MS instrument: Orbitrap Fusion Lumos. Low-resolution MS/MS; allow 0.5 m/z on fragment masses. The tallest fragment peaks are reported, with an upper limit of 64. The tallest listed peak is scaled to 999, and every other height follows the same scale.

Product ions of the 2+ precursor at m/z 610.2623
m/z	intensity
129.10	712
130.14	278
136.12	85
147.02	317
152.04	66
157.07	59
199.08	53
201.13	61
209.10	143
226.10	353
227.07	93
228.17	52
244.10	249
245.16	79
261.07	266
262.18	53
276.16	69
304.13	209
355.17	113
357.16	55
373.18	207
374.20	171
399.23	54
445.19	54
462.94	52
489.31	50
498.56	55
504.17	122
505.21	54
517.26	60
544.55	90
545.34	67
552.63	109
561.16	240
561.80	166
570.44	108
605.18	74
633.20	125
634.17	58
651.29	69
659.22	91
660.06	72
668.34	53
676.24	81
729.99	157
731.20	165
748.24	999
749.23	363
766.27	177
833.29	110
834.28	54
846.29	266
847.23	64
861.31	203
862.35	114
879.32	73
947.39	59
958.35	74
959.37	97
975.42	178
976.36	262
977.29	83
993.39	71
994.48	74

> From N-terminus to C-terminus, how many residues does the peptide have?
It has 9 residues.

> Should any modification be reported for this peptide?
Yes. Mods: phosphorylation on S3.

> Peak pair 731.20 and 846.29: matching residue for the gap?
The separation is 115.09, consistent with aspartate (D) at residue mass 115.03.

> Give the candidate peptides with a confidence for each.
RFS[+79.9663]MEDLNK
Confidence: 99%
Could also be: nothing close

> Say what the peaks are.
129.10 [a1], 147.02 [y1], 244.10 [y2-NH3], 261.07 [y2], 276.16 [a2], 304.13 [b2], 357.16 [y3-NH3], 373.18 [b3-H3PO4], 374.20 [y3], 489.31 [y4], 504.17 [b4-H3PO4], 505.21 [b4-H3PO4 isotope], 561.16 [precursor-H3PO4++], 633.20 [b5-H3PO4], 634.17 [b5-H3PO4 isotope], 731.20 [b5], 748.24 [b6-H3PO4], 846.29 [b6], 847.23 [b6 isotope], 861.31 [b7-H3PO4], 862.35 [b7-H3PO4 isotope], 959.37 [b7], 975.42 [b8-H3PO4]

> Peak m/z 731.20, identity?
For m/z 731.20, the assignment is b5: the first 5 residues (RFSME), charge 1+.